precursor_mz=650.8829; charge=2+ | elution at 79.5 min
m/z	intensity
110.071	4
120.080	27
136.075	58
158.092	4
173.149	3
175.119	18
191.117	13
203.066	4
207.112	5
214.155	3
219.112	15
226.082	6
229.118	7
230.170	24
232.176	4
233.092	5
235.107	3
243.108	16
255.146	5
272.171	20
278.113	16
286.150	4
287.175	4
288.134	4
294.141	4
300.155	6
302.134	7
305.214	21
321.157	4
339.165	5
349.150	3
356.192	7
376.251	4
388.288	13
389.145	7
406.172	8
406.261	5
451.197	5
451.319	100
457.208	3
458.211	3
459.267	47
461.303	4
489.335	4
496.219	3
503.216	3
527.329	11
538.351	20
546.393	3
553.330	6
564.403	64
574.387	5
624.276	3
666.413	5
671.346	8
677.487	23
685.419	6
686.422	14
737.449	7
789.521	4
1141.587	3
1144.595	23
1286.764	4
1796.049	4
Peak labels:
y1+ +K[+304.2071]: 451.319
y2+ +I: 564.403
y3+ +L: 677.487
b2+ +FA: 219.112
b4+ +YN: 496.219
b5+ +Q: 624.276
y2-H2O+: 546.393
a2+: 191.117
internal-AY-CO: 207.112
internal-AY: 235.107
internal-NQ: 243.108
internal-YN: 278.113
internal-AYN: 349.150
internal-NQL: 356.192
internal-YNQ: 406.172
imm. F: 120.080
imm. Y: 136.075
cleaved tag: 305.214
ID: FAYNQLIK[+304.2071]
Assignment confidence: near certain
Alternative assignments: none in contention
Monoisotopic mass: 1299.7512 Da | Matched intensity: 52% | Backbone bonds with an ion: 5 of 7 | Measured neutral mass: 1299.751 Da

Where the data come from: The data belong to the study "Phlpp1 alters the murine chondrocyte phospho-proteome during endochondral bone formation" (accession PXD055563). The biological material was derived from Mus musculus. Sample details: material: chondrocytes; extract: total protein (unenriched); fraction: 09. Protease used: trypsin. Acquisition instrument: Orbitrap Fusion Lumos.